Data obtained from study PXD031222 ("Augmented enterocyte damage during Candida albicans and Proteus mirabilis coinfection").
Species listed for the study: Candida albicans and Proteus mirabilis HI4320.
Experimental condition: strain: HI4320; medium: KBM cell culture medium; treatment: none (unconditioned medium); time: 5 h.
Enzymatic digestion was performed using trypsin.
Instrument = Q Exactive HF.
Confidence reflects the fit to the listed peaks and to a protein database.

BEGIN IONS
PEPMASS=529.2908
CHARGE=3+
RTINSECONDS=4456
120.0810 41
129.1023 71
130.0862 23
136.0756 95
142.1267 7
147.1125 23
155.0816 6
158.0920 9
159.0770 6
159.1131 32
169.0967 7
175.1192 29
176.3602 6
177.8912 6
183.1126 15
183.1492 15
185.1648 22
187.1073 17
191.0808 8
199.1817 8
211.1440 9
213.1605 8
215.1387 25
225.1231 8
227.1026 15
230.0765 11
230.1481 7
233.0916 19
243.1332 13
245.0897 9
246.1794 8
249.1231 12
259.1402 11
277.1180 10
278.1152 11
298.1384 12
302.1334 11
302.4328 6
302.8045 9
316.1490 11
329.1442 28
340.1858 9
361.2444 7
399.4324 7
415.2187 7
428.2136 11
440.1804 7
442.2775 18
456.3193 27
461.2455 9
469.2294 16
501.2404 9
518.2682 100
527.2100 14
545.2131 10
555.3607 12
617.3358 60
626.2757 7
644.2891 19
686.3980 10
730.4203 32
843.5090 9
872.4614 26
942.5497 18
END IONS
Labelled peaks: y1 175.1192; y4 461.2455; y5 518.2682; y6 617.3358; y7 730.4203; y8 843.5090; b2 187.1073; b3 316.1490; b4 415.2187; b6 644.2891; y1-NH3 158.0920; y2-NH3 259.1402; y5-NH3 501.2404; b2-H2O 169.0967; b3-H2O 298.1384; b6-H2O 626.2757; a2 159.1131; VND internal 329.1442; VNDV internal 428.2136
Peptide matches:
1. VSEVNDVILVGGQTR (prob. 0.99)
Modifications: none
Elemental formula: C67H116N20O24
Theoretical neutral mass: 1584.8471 Da
Share of listed intensity explained: 37%
Backbone bonds with an ion: 10 of 14
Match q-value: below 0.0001
Protein match: Chaperone protein DnaK (dnaK, B4F2V5)
Residues: 331-345
Measured neutral mass: 1584.851 Da
Order taken from the database: V1-S2, N5-D6, G12-T14
Another precursor seems to contribute: SVDAMIPIGR, 2+, precursor 529.79. Ions: b3 302.1334; y4 442.2775; y5 555.3607; y6 686.3980; y8 872.4614